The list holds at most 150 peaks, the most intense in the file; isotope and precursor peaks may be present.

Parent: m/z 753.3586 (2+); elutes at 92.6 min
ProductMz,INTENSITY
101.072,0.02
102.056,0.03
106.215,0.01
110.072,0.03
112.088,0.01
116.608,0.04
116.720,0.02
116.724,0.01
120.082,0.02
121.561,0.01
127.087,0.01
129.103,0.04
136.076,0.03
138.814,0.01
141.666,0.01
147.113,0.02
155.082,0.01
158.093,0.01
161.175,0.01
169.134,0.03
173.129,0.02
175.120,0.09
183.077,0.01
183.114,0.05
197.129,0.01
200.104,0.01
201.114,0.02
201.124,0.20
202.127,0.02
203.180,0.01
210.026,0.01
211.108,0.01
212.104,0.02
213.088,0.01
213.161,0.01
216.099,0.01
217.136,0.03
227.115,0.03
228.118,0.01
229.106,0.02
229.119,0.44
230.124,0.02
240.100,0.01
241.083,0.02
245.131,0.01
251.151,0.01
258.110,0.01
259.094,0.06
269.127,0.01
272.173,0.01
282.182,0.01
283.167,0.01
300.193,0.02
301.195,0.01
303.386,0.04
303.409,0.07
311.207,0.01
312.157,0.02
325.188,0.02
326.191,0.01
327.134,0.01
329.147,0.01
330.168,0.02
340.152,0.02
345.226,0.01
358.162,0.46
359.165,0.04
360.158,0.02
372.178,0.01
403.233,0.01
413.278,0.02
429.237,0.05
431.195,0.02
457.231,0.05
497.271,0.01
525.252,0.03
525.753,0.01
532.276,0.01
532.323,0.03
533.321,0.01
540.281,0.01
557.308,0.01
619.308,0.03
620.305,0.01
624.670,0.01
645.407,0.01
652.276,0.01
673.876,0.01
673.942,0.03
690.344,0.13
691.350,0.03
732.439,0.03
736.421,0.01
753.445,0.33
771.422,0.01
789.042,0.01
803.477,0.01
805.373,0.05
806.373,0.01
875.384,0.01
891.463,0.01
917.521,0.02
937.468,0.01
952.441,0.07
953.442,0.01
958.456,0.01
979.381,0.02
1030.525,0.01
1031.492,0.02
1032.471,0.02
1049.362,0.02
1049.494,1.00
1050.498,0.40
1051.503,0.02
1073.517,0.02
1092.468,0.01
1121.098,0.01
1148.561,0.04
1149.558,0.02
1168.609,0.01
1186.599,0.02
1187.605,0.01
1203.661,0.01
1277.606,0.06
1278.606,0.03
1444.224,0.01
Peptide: VEEVPFDASEVER - 90%
Modified residues: none
Chemical formula: C65H100N16O25
Precursor mass error: -1.3 ppm
Backbone bonds with an ion: 10 of 12
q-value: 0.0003
Protein: LP07417p (BcDNA:LP07417, Q9W5E7)
Protein positions: 99-111
Species: Drosophila melanogaster
Measured neutral mass: 1504.703 Da
Order not shown by the fragments: V1-E2, V11-E12
Labelled peaks: 102.056 = imm E, 112.088 = imm R-NH3, 120.082 = imm F, 158.093 = y_1-NH3, 169.134 = internal-VP-CO, 175.120 = y_1, 197.129 = internal-VP, 201.124 = a_2, 202.127 = a_2 13C, 211.108 = b_2-H2O, 217.136 = internal-PF-CO, 229.119 = b_2, 230.124 = b_2 13C, 241.083 = internal-EE-H2O, 245.131 = internal-PF, 259.094 = internal-EE, 330.168 = a_3, 340.152 = b_3-H2O, 358.162 = b_3, 359.165 = b_3 13C, 360.158 = internal-PFD, 403.233 = y_3, 429.237 = a_4, 431.195 = internal-PFDA, 457.231 = b_4, 525.252 = y_9 2+, 525.753 = y_9 2+ 13C, 532.276 = y_4, 619.308 = y_5, 690.344 = y_6, 691.350 = y_6 13C, 805.373 = y_7, 806.373 = y_7 13C, 952.441 = y_8, 953.442 = y_8 13C, 1031.492 = y_9-H2O, 1032.471 = y_9-NH3, 1049.494 = y_9, 1050.498 = y_9 13C, 1051.503 = y_9 13C2, 1148.561 = y_10, 1149.558 = y_10 13C, 1277.606 = y_11, 1278.606 = y_11 13C

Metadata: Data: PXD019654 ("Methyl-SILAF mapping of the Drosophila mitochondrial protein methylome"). The sample material stems from Drosophila melanogaster. Proteins were subjected to digestion with trypsin. Spectra were acquired by HCD fragmentation.